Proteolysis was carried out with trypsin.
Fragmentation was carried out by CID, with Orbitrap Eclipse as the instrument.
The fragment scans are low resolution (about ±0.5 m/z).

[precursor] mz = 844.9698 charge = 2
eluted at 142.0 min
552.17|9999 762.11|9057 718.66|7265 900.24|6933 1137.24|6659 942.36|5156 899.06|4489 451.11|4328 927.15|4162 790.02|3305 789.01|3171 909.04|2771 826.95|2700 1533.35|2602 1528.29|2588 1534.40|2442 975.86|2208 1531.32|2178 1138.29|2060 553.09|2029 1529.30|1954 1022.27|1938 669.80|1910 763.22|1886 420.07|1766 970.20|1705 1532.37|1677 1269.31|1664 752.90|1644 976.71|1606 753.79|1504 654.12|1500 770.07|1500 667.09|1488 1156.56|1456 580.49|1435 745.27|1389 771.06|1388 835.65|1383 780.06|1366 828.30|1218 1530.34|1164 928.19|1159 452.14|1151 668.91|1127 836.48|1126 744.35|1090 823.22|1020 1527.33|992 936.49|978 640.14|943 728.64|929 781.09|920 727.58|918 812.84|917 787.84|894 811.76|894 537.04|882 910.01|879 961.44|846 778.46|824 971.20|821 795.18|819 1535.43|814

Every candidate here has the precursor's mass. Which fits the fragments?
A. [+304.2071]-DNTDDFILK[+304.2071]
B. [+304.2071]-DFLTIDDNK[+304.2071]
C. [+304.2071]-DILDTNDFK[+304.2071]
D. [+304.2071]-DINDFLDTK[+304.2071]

Option D.

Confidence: 99%
Ion assignments:
- b1, 420.07
- y1, 451.11
- y1 iso1, 452.14
- y2, 552.17
- y2 iso1, 553.09
- y3, 667.09
- b4, 762.11
- b4 iso1, 763.22
- y4, 780.06
- parent-H2O²⁺, 835.65
- b5, 909.04
- b5 iso1, 910.01
- y5, 927.15
- y5 iso1, 928.19
- b6, 1022.27
- b7, 1137.24
- b7 iso1, 1138.29
- y7, 1156.56
- y8, 1269.31